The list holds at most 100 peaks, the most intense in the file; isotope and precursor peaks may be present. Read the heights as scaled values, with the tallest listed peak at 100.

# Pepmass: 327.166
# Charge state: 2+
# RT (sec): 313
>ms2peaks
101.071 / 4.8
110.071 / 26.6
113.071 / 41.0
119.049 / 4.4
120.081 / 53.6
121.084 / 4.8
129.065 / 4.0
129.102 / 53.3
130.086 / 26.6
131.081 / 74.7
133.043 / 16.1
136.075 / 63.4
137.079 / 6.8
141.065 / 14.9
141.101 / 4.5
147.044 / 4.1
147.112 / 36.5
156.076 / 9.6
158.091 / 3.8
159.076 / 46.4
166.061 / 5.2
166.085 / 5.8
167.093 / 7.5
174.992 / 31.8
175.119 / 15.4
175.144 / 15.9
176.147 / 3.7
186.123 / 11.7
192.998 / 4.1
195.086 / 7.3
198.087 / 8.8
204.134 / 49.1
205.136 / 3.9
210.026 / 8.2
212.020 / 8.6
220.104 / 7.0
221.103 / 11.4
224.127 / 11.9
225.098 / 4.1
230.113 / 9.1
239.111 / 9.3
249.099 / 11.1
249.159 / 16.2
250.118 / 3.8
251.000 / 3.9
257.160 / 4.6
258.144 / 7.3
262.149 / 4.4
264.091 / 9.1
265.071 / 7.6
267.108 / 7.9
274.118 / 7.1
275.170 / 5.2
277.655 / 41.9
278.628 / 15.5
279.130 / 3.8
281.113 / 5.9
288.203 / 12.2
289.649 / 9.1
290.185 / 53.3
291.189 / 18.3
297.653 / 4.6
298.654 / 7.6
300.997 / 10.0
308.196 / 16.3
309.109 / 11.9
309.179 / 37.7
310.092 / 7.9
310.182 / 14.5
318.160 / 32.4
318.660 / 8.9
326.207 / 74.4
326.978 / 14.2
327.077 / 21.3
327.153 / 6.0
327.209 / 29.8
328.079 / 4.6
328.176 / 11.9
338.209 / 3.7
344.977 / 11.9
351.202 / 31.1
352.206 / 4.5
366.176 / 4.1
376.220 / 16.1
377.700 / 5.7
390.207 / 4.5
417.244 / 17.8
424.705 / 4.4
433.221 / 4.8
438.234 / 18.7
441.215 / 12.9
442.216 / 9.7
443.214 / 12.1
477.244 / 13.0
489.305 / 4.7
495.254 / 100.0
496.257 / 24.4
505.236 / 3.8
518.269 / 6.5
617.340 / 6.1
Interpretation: GTGSFGK [confident, 99%]
Mods: none
Theoretical neutral mass: 652.3180 Da
Share of listed intensity explained: 39%
Bonds covered: 6 of 6
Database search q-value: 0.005
Residues whose order the peaks leave open: none
Assignments:
120.081,imm(F)
121.084,imm(F) isotope
129.102,y_1-H2O
130.086,y_1-NH3
131.081,a_2
141.065,b_2-H2O
147.112,y_1
159.076,b_2
186.123,y_2-H2O
198.087,b_3-H2O
204.134,y_2
205.136,y_2 isotope
289.649,y_6-H2O++
298.654,y_6++
318.160,precursor-H2O++
318.660,precursor-H2O++ isotope
351.202,y_3
352.206,y_3 isotope
438.234,y_4
477.244,y_5-H2O
495.254,y_5
496.257,y_5 isotope

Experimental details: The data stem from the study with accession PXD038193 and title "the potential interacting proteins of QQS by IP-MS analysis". The sample originates from Arabidopsis thaliana. Sample details: material: anthers; time: flower stage 12-15; genotype: QQS overexpression (35S:QQS-GFP); extract: anti-GFP immunoprecipitation. The enzyme used for digestion was trypsin. Precursors were fragmented using HCD; instrument: LTQ.